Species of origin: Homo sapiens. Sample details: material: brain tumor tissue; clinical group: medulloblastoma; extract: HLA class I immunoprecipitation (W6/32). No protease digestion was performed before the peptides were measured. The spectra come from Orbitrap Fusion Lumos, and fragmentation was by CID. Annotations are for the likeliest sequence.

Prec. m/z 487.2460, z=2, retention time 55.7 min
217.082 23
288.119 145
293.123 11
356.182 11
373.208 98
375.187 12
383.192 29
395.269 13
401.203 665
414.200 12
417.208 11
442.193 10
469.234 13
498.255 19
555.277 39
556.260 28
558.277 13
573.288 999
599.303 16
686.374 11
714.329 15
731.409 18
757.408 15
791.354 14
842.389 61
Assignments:
* 375.187 = y3
* 573.288 = y5
* 686.374 = y6
* 757.408 = y7
* 217.082 = b2
* 288.119 = b3
* 401.203 = b4
* 498.255 = b5
* 599.303 = b6
* 714.329 = b7
* 842.389 = b8
* 555.277 = y5-H2O
* 556.260 = y5-NH3
* 383.192 = b4-H2O
* 373.208 = a4
* 442.193 = int PTDQ
Possible identities:
- SEALPTDQL 0.99
Modified residues: none
Formula: C41H68N10O17
Calculated mass: 972.4764 Da
Share of listed intensity explained: 95%
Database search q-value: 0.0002
Measured neutral mass: 972.477 Da
Order not fixed by the main ion series: S1-E2